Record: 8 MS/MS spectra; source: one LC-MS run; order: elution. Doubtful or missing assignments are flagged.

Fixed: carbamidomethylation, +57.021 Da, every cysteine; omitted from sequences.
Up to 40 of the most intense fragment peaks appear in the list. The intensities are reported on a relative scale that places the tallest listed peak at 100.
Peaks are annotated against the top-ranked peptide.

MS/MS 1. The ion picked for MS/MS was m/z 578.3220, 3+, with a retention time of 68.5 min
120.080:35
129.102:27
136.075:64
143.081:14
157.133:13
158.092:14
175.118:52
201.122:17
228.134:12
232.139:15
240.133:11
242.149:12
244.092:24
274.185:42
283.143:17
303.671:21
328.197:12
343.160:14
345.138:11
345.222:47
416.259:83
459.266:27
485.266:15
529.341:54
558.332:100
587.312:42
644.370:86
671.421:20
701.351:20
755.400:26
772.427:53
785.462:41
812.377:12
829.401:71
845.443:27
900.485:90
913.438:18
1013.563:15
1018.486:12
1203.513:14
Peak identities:
  175.12 y(1) +R
  274.19 y(2) +V
  587.31 y(5) +PTD
  701.35 y(6) +N
  158.09 y(1)-NH3
  240.13 b(2)-H2O
  900.49 b(8)-NH3
  1013.56 b(9)-NH3
  136.08 Y immonium
Proposed sequence: EKNVLYVALNPTDVR at M+2
Chance of being right: 0.70
Lower-ranked matches: EKN(deam)VLYVALNPTDVR at M+1 [0.15]
Source protein: YitT family protein (IGS65_007270, A0AAX1K177) | Precursor neutral mass: 1731.944 Da (M+2 peak)

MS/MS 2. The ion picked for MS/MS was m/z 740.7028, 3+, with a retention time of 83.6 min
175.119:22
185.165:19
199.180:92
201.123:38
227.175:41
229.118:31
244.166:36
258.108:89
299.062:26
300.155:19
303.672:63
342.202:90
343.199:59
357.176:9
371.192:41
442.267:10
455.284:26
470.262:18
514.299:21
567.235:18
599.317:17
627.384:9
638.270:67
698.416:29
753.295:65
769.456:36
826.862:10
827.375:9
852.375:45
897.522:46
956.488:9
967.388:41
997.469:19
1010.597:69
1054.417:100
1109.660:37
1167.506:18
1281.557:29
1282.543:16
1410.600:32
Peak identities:
  175.12 y(1) +R
  567.24 y(4) +CMT
  638.27 y(5) +A
  753.30 y(6) +D
  852.38 y(7) +V
  967.39 y(8) +D
  1054.42 y(9) +S
  1167.51 y(10) +I
  1281.56 y(11) +N
  1410.60 y(12) +E
  826.86 y(15)²⁺ +GGK
  997.47 y(18)²⁺ +N(deam)LL
  227.18 b(2) +II
  342.20 b(3) +N(deam)
  455.28 b(4) +L
  199.18 a(2)
  201.12 IS internal
  229.12 IN(deam) internal
  357.18 ENI internal
Proposed sequence: IIN(deam)LLGGKENISDVDACMTR
Chance of being right: 0.99
Formula: C92H158N26O33S2 | Precursor mass error: -2.7 ppm | Precursor neutral mass: 2219.087 Da | Order not fixed by the main ion series: G6-K8, C17-T19

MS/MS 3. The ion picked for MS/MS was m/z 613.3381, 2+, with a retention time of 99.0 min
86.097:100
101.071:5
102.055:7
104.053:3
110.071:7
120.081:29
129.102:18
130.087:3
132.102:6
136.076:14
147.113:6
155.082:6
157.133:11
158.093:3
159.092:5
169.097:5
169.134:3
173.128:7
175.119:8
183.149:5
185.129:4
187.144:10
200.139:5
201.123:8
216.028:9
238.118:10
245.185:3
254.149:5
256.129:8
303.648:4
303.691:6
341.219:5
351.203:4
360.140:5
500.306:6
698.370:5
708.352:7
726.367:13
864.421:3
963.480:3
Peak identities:
  132.10 y(1) +L
  245.19 y(2) +I
  500.31 y(5) +PAS
  155.08 b(2) +GP
  254.15 b(3) +V
  726.37 b(7)
  708.35 b(7)-H2O
  963.48 b(10)-H2O
  698.37 a(7)
  238.12 PAS-H2O internal
  256.13 PAS internal
  360.14 TEE internal
  86.10 L/I immonium
  102.06 E immonium
Proposed sequence: GPVTEEIPASIL
Chance of being right: 0.80
Precursor neutral mass: 1224.662 Da

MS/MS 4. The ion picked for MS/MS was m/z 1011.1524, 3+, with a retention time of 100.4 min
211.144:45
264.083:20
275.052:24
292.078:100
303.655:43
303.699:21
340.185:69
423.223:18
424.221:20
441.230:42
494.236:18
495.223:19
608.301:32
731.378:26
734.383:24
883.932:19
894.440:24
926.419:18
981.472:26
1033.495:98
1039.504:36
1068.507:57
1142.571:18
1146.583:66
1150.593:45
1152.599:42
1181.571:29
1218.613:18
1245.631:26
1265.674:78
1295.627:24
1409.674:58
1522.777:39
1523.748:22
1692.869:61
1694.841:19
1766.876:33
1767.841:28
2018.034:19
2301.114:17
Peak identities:
  424.22 y(3) +NKY
  731.38 y(6) +GHL
  894.44 y(7) +Y
  981.47 y(8) +S
  1068.51 y(9) +S
  1295.63 y(11) +NL
  1409.67 y(12) +N
  1522.78 y(13) +I
  1692.87 y(15) +GL
  1150.59 y(21)²⁺
  292.08 b(2) +MC
  2301.11 b(21)
  264.08 a(2)
  340.19 PIE internal
  441.23 PIET internal
  608.30 PEGPNI internal
Proposed sequence: MCPIETPEGPNIGLINNLSSYGHLNKY
Chance of being right: 0.90
Formula: C133H207N35O42S2 | Precursor mass error: -7.4 ppm | Source protein: DNA-directed RNA polymerase subunit beta (rpoB, Q8DS46) | Precursor neutral mass: 3030.435 Da | Order not fixed by the main ion series: M1-C2, P3-T6, P7-I12, G13-L14, N17-L18, G22-L24, N25-Y27

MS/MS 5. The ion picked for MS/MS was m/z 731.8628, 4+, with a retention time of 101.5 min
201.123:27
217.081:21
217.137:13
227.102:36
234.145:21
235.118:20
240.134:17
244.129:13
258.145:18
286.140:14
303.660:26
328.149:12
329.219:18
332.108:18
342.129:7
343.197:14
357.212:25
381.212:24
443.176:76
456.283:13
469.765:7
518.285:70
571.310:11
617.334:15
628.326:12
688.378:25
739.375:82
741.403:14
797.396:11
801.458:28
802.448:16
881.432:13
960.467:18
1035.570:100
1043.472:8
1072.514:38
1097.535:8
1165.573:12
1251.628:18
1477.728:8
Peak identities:
  234.15 y(2) +SK
  381.21 y(3) +F
  617.33 y(5) +VH
  688.38 y(6) +A
  801.46 y(7) +L
  469.77 y(8)²⁺ +H
  1035.57 y(9) +P
  518.29 y(9)²⁺
  1251.63 y(11) +TD
  1477.73 y(13) +PE
  739.38 y(13)²⁺
  201.12 b(2) +LS
  258.15 b(3) +G
  357.21 b(4) +V
  456.28 b(5) +V
  571.31 b(6) +N(deam)
  628.33 b(7) +G
  741.40 b(8) +I
  1072.51 b(11) +DTD
  240.13 b(3)-H2O
  329.22 a(4)
  217.08 DT internal
  227.10 PE internal
  235.12 PH internal
  244.13 SGV internal
  286.14 N(deam)GI internal
  328.15 PET internal
  332.11 DTD internal
  342.13 DPE internal
  343.20 SGVV internal
  443.18 DPET internal
Proposed sequence: LSGVVN(deam)GIDTDLFDPETDPHLAVHFSK
Chance of being right: 0.98
Formula: C131H198N32O44 | Precursor mass error: -0.6 ppm | Source protein: Glycogen synthase (glgA, Q8CWX0) | Precursor neutral mass: 2923.422 Da | Order not fixed by the main ion series: L1-S2, D9-D11, L12-D14, P15-E16, T17-D18, V23-H24, S26-K27

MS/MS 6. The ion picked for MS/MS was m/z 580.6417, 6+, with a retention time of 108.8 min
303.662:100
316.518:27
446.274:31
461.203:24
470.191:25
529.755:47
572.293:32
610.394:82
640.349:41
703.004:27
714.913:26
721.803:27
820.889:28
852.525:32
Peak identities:
  446.27 y(4)
  640.35 y(6) +GH
  529.76 y(10)²⁺
  820.89 y(15)²⁺
  610.39 b(6)
  852.53 b(8) +LE
  470.19 PEEN internal
  572.29 PMMLV internal
Proposed sequence: TAKPVILEPMMLVTITVPEENLGDVM(ox)GHVTAR at M+1
Chance of being right: 0.55
Precursor neutral mass: 3477.807 Da (M+1 peak)

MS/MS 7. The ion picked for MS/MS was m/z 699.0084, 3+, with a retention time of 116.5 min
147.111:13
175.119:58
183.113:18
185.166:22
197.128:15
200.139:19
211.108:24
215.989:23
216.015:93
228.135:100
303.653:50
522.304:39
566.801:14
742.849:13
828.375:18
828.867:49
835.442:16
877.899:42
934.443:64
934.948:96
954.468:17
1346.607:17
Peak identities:
  175.12 y(1) +R
  522.30 y(4) +YLA
  828.38 y(14)²⁺
  877.90 y(15)²⁺ +V
  934.44 y(16)²⁺ +L
  228.14 b(2) +VQ
  211.11 b(2)-NH3
  200.14 a(2)
  934.95 y(16)²⁺ iso1
Proposed sequence: VQLVGDDFFVTNTDYLAR plus a sodium ion in place of a proton (+21.982 Da), site not determined
Chance of being right: 0.40
Precursor neutral mass: 2094.003 Da

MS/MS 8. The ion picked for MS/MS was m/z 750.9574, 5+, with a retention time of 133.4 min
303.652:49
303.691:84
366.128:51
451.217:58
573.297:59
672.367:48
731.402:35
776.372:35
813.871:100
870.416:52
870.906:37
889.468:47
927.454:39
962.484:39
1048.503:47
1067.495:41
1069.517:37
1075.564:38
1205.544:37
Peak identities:
  776.37 y(6)
  1067.50 y(9) +GAY
  813.87 y(14)²⁺
  870.42 y(15)²⁺ +L
  962.48 y(17)²⁺ +AL
  1048.50 y(19)²⁺ +TA
  366.13 b(3) +YSD
Proposed sequence: YSDIWNSNESLLTMTAALLHDIGHGAYSHTFER at M+1
Chance of being right: 0.35
Lower-ranked matches: YSDIWNSN(deam)ESLLTMTAALLHDIGHGAYSHTFER [0.10]; YSDIWN(deam)SNESLLTMTAALLHDIGHGAYSHTFER [0.10]
Precursor neutral mass: 3749.751 Da (M+1 peak)

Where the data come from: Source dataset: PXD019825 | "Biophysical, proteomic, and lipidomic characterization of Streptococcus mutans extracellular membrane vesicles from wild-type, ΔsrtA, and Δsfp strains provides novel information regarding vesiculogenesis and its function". Organism(s): Streptococcus mutans serotype C. Recorded for this sample: material: cytoplasmic membrane; medium: Terleckyj defined medium; genotype: wild type. For digestion, trypsin was used. The instrument in this experiment was Q Exactive HF.